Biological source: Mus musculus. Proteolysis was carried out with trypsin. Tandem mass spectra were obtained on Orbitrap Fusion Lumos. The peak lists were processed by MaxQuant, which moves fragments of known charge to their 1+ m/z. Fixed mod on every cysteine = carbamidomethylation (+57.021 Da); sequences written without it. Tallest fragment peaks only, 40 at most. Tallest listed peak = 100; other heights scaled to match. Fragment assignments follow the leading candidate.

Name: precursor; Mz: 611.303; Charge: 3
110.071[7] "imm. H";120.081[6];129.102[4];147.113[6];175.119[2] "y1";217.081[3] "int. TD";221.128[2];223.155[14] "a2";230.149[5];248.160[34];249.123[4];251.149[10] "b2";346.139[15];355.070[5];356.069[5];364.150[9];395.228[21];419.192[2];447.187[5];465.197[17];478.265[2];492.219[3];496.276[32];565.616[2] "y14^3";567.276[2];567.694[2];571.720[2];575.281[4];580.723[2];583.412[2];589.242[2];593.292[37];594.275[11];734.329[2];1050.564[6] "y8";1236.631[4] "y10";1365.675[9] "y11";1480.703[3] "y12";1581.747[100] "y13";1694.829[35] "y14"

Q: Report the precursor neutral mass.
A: 1830.887 Da, from (m/z − 1.00728) × 3.

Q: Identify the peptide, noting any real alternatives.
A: HITDEADRKYEEVAR, 99%